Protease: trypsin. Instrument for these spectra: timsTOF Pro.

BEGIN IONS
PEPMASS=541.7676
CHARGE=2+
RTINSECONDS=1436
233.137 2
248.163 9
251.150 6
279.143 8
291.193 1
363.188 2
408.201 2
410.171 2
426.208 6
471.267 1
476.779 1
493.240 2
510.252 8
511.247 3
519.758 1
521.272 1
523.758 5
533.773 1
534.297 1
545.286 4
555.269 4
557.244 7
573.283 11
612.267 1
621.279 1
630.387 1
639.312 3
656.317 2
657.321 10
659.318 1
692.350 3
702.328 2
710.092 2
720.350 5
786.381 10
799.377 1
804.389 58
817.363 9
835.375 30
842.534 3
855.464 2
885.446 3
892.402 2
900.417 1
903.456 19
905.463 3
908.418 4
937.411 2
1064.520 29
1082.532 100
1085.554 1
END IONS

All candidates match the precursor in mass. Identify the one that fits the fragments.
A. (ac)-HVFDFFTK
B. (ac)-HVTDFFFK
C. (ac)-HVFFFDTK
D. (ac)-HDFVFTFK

The answer is C. Matching b and y ions: 7 for A, 3 for B, 11 for C and 1 for D.

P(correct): 85%
Peak assignments: 248.163 -> y(2) | 251.150 -> a(2) | 279.143 -> b(2) | 363.188 -> y(3) | 408.201 -> b(3)-18 | 410.171 -> internal-FFD | 426.208 -> b(3) | 510.252 -> y(4) | 545.286 -> a(4) | 555.269 -> b(4)-18 | 573.283 -> b(4) | 639.312 -> y(5)-18 | 657.321 -> y(5) | 692.350 -> a(5) | 702.328 -> b(5)-18 | 720.350 -> b(5) | 786.381 -> y(6)-18 | 804.389 -> y(6) | 817.363 -> b(6)-18 | 835.375 -> b(6) | 885.446 -> y(7)-18 | 903.456 -> y(7) | 1082.532 -> prec